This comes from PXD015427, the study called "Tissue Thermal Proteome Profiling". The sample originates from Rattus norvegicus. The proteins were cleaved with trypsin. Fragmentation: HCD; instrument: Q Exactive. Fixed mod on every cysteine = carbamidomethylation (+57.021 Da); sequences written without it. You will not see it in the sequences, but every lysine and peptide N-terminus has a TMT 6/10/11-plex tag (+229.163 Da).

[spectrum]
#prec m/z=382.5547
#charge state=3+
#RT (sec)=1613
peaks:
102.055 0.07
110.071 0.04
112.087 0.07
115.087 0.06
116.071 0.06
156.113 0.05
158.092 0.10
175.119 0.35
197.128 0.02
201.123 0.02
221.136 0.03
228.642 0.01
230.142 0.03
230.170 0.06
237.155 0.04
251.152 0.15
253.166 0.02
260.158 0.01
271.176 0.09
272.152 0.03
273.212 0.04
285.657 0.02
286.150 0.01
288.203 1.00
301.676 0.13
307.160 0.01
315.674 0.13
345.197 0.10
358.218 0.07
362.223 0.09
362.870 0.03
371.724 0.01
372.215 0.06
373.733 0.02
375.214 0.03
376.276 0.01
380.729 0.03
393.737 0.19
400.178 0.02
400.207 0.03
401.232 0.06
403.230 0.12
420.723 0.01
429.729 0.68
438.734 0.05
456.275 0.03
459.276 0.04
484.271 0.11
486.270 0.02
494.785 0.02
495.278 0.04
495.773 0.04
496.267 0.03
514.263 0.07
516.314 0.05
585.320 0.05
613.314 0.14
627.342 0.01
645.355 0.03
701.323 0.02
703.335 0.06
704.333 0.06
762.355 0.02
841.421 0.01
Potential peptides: {"DRELDLR": "confident, 99%"}
Formula: C45[13C]4H85N14[15N]O16
Calculated mass: 1144.6403 Da
Intensity explained: 68%
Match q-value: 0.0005
Neutral mass: 1144.642 Da
Assignments:
  102.06 imm(E)
  112.09 imm(R-NH3)
  158.09 y1-NH3
  175.12 y1
  230.17 whole tag
  251.15 b2²⁺
  271.18 y2-NH3
  286.15 internal RE
  288.20 y2
  307.16 b3-NH3²⁺
  315.67 b3²⁺
  345.20 b1
  372.22 b4²⁺
  401.23 y6²⁺
  403.23 y3
  420.72 b5-H2O²⁺
  429.73 b5²⁺
  484.27 b2-NH3
  486.27 b6²⁺
  514.26 internal RELD
  516.31 y4
  613.31 b3-NH3
  627.34 y5-H2O
  645.36 y5
  841.42 b5-NH3